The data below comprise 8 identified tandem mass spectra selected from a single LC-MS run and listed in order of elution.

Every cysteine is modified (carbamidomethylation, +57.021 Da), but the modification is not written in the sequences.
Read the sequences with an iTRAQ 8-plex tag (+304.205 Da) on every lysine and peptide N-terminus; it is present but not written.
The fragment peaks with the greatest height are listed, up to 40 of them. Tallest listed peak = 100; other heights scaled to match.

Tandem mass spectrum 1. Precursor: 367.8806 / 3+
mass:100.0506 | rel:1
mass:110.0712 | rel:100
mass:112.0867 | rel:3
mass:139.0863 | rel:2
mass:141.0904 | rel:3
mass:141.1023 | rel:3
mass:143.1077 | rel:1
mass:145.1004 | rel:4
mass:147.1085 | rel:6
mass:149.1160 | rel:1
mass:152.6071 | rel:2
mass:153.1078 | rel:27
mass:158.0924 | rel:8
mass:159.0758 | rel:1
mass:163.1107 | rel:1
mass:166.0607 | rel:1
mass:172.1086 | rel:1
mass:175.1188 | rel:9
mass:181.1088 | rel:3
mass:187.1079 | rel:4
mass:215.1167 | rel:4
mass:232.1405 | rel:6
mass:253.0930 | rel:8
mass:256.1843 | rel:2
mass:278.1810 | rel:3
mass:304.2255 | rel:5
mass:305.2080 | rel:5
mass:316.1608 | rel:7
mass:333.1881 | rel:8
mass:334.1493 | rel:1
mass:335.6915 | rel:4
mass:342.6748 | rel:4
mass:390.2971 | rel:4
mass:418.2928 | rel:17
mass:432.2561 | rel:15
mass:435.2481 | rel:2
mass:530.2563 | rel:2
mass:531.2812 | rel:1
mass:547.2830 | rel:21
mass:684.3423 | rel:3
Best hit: IHDVTGR (prob. 0.99)
Calculated mass: 1100.6245 Da
Bond coverage: 6 of 6
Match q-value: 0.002
Residues whose order the peaks leave open: none
Marked peaks:
ion	m/z
imm H	110.0712
y5	547.2830
b1	418.2928
y4	432.2561
y1	175.1188
y1-NH3	158.0924
internal HD	253.0930
y3	333.1881
y3-NH3	316.1608
y2	232.1405
y2-NH3	215.1167
y6^2	342.6748
b3^2	335.6915
a1	390.2971
imm R-NH3	112.0867
b2^2	278.1810
y6	684.3423
y5-NH3	530.2563
internal TG	159.0758

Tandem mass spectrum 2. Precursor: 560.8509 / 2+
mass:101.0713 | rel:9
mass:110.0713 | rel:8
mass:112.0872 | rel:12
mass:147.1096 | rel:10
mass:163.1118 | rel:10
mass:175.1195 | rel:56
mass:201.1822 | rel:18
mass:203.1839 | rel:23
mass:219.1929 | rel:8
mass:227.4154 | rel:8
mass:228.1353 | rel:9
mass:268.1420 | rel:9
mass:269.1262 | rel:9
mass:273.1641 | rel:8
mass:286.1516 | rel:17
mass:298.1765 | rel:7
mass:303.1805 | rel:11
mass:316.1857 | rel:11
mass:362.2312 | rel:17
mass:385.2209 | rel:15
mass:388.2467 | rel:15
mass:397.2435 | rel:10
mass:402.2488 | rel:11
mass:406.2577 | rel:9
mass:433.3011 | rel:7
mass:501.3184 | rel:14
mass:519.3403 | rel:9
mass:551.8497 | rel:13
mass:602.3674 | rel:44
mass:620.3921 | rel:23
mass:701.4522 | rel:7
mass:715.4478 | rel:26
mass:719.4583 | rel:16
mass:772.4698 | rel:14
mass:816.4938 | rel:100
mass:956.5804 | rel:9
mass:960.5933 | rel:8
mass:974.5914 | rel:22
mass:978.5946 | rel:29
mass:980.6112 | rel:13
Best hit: TITVVQR (prob. 0.98)
Calculated mass: 1119.6919 Da
Bond coverage: 6 of 6
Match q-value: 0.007
Residues whose order the peaks leave open: none
Marked peaks:
ion	m/z
y1	175.1195
y5	602.3674
y6	715.4478
b3	620.3921
y2-NH3	286.1516
b4	719.4583
y3-NH3	385.2209
y4	501.3184
precursor-H2O^2	551.8497
imm R-NH3	112.0872
y2	303.1805
y3	402.2488
b1	406.2577
imm Q	101.0713
b2	519.3403
b4-H2O	701.4522

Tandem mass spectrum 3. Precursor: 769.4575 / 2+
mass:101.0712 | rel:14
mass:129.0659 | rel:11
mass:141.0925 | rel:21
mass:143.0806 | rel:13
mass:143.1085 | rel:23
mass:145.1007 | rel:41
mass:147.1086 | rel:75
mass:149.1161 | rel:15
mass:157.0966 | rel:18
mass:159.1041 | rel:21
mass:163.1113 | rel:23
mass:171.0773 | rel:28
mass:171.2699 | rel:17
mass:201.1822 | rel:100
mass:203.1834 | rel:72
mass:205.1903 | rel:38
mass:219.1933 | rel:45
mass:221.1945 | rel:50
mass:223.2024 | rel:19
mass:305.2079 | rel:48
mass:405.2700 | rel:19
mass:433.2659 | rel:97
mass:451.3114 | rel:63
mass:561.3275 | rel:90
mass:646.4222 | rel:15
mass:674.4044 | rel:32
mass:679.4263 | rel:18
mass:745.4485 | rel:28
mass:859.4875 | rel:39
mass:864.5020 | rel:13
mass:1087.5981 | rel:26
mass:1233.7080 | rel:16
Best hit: QQIANLDK (prob. 0.99)
Calculated mass: 1536.9085 Da
Bond coverage: 6 of 7
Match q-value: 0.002
Residues whose order the peaks leave open: L6-D7
Marked peaks:
ion	m/z
b1	433.2659
b2	561.3275
y1	451.3114
cleaved tag	305.2079
b5	859.4875
b3	674.4044
b4	745.4485
b7	1087.5981
a1	405.2700
y3	679.4263
a3	646.4222
imm Q	101.0712
y5	864.5020

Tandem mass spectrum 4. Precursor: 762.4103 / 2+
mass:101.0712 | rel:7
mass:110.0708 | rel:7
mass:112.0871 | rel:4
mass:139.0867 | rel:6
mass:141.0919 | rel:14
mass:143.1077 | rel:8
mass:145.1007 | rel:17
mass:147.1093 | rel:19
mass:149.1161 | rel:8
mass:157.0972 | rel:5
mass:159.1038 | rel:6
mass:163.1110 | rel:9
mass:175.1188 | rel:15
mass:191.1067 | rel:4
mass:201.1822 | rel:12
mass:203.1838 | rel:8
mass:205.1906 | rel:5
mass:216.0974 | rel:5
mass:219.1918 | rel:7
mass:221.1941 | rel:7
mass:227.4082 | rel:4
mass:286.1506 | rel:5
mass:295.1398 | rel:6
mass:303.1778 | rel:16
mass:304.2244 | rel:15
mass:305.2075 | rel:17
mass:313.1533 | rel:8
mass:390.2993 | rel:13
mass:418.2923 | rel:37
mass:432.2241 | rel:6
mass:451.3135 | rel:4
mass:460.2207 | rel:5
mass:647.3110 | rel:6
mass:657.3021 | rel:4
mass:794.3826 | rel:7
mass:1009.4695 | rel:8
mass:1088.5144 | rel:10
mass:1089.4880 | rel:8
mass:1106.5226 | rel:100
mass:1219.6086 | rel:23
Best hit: IPSQFSQEQR (prob. 0.99)
Calculated mass: 1522.8047 Da
Bond coverage: 7 of 9
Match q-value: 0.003
Residues whose order the peaks leave open: S3-Q4, S6-Q7
Marked peaks:
ion	m/z
y9	1106.5226
b1	418.2923
y2	303.1778
y1	175.1188
a1	390.2993
y9-H2O	1088.5144
y8	1009.4695
internal PSQ	313.1533
y9-NH3	1089.4880
imm Q	101.0712
y6	794.3826
y3	432.2241
y5	647.3110
internal PSQ-H2O	295.1398
internal SQ	216.0974
y2-NH3	286.1506
internal PSQF	460.2207
imm R-NH3	112.0871

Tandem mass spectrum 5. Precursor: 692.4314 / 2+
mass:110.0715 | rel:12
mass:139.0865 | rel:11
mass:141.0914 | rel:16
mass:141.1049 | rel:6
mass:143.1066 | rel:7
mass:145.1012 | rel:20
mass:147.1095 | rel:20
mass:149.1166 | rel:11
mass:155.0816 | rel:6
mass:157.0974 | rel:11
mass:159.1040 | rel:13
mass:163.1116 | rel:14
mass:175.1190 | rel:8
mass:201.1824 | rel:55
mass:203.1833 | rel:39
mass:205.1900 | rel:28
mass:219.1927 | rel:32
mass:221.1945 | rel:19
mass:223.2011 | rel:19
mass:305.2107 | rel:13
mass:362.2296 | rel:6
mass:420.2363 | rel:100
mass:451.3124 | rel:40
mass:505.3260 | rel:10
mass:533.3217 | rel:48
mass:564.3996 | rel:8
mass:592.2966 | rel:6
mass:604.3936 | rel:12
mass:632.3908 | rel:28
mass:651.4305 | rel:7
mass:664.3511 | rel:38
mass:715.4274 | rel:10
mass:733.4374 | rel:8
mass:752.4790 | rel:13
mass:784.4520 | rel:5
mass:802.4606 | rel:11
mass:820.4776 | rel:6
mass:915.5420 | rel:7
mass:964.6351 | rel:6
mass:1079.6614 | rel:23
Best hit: DLVTSLK (prob. 0.99)
Calculated mass: 1382.8594 Da
Bond coverage: 6 of 6
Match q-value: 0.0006
Residues whose order the peaks leave open: none
Marked peaks:
ion	m/z
b1	420.2363
b2	533.3217
y1	451.3124
b3	632.3908
cleaved tag	305.2107
y4	752.4790
a3	604.3936
b5-H2O	802.4606
b4-H2O	715.4274
a2	505.3260
b4	733.4374
y2	564.3996
b6-H2O	915.5420
y3	651.4305
b5	820.4776
y6	964.6351

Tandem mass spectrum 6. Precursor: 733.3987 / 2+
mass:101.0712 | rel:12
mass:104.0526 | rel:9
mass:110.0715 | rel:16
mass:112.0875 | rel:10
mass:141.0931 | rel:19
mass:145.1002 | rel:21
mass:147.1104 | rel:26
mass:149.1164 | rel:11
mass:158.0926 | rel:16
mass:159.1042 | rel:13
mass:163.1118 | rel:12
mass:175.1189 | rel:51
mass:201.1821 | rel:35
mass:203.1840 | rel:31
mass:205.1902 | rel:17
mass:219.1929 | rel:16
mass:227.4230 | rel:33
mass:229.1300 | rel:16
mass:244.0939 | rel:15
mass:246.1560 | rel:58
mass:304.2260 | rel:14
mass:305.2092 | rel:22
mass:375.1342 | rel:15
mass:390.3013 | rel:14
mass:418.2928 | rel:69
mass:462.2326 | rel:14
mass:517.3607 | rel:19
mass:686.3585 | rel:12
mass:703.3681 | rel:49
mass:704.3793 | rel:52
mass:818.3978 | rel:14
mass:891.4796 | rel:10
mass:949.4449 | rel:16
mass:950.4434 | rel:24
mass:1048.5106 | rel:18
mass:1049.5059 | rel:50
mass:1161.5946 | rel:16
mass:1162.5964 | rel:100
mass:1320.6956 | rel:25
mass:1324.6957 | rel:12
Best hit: LVMDQISEAR (prob. 0.99)
Calculated mass: 1464.7913 Da
Bond coverage: 8 of 9
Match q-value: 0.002
Residues whose order the peaks leave open: S7-E8
Marked peaks:
ion	m/z
b1	418.2928
y2	246.1560
y1	175.1189
y6	703.3681
b2	517.3607
y9	1048.5106
y8	949.4449
y2-NH3	229.1300
y1-NH3	158.0926
internal MDQ	375.1342
y4	462.2326
a1	390.3013
y7	818.3978
imm Q	101.0712
y6-NH3	686.3585
b5	891.4796
imm R-NH3	112.0875
imm M	104.0526

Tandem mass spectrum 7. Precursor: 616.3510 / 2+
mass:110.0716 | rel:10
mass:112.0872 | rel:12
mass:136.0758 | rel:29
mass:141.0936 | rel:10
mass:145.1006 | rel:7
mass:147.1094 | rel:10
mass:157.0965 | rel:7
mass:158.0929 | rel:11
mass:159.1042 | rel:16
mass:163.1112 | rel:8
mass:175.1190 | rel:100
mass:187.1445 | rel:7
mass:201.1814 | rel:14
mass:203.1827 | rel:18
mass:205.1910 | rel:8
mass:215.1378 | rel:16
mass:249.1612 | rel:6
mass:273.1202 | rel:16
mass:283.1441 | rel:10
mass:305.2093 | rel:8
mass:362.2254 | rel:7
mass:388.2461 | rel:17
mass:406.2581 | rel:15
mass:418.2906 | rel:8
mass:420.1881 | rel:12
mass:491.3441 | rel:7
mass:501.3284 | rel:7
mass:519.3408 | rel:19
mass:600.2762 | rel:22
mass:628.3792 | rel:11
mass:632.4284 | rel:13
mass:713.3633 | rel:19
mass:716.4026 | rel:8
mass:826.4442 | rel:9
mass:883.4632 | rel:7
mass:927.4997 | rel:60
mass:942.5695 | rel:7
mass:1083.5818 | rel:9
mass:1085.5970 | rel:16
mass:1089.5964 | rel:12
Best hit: TIIYFDR (prob. 0.99)
Calculated mass: 1230.6915 Da
Bond coverage: 5 of 6
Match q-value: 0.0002
Residues whose order the peaks leave open: Y4-F5
Marked peaks:
ion	m/z
y1	175.1190
imm Y	136.0758
y4	600.2762
y5	713.3633
b2	519.3408
y2-NH3	273.1202
b1	406.2581
b3	632.4284
y3-NH3	420.1881
imm R-NH3	112.0872
y1-NH3	158.0929
y6	826.4442
a2	491.3441
b5	942.5695
b2-H2O	501.3284

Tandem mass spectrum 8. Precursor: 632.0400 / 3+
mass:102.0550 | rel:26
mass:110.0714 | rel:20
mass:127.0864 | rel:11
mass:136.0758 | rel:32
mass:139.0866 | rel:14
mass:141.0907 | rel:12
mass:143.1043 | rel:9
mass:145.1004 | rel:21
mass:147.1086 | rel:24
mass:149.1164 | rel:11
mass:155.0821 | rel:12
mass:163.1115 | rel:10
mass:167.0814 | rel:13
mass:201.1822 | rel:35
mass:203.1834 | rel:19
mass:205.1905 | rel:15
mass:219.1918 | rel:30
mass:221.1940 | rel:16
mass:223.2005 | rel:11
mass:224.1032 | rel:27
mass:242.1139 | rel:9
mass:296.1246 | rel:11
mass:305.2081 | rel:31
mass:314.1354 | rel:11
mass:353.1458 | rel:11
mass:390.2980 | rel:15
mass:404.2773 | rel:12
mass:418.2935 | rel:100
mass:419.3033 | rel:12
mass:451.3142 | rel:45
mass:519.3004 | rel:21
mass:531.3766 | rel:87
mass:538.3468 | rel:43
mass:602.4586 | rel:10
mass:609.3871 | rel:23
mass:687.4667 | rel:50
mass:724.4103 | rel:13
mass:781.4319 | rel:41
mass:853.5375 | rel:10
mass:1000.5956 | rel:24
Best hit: ILVGPSEIGDASK (prob. 0.99)
Calculated mass: 1893.1033 Da
Bond coverage: 9 of 12
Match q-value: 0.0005
Residues whose order the peaks leave open: V3-G4, P5-E7
Marked peaks:
ion	m/z
b1	418.2935
b2	531.3766
b4	687.4667
y1	451.3142
y2	538.3468
y5	781.4319
cleaved tag	305.2081
internal GPS-H2O	224.1032
imm E	102.0550
b7	1000.5956
y3	609.3871
a1	390.2980
y4	724.4103
internal GP	155.0821
internal PSE-H2O	296.1246
internal PSE	314.1354
internal GP-CO	127.0864
b6-H2O	853.5375
a3	602.4586
internal GPS	242.1139

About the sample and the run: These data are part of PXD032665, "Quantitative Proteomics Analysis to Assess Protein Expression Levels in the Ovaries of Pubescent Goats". The sample material stems from Capra hircus. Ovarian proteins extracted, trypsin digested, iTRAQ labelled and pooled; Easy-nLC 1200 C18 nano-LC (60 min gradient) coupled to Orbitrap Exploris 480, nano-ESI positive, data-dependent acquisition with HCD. The sample: strain: Anhui white goat; material: ovary; itraq mix: prepubertal and pubertal ovaries. Cleavage enzyme: trypsin.